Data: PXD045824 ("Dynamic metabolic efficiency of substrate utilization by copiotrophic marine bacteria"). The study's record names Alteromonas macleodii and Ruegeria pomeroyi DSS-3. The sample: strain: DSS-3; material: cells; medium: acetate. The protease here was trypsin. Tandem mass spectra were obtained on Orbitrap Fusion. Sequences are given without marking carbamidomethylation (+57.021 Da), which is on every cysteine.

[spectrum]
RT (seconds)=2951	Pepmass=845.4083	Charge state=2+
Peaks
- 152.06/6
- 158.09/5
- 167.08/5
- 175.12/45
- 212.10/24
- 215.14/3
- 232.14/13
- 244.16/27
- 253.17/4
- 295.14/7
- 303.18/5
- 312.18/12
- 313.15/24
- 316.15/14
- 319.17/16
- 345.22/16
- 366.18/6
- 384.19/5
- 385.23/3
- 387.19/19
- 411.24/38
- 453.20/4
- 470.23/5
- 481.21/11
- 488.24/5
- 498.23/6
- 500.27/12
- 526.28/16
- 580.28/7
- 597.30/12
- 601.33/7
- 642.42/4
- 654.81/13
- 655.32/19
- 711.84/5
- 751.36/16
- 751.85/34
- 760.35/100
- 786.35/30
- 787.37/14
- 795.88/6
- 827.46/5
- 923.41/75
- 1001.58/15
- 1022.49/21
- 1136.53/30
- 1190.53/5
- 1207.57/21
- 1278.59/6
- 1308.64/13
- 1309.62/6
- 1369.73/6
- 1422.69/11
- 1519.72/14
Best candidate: VAPNTANVHMEDVHR
P(correct): 99%
Modifications: none
Intensity explained: 73%
Bond coverage: 14 of 14
Neutral mass: 1688.802 Da
Ion assignments: y1-17 at 158.09 | y1 at 175.12 | internal PN at 212.10 | internal PNT-18 at 295.14 | y2 at 312.18 | internal PNT at 313.15 | internal APNT at 384.19 | y3 at 411.24 | y7-18^2 at 453.20 | internal EDVH at 481.21 | internal PNTAN at 498.23 | y4 at 526.28 | internal PNTANV at 597.30 | y11^2 at 654.81 | y5 at 655.32 | y12^2 at 711.84 | y13-18^2 at 751.36 | y13-17^2 at 751.85 | y13^2 at 760.35 | y6 at 786.35 | y14-17^2 at 787.37 | y14^2 at 795.88 | y7 at 923.41 | y8 at 1022.49 | y9 at 1136.53 | y10-17 at 1190.53 | y10 at 1207.57 | y11 at 1308.64 | y13 at 1519.72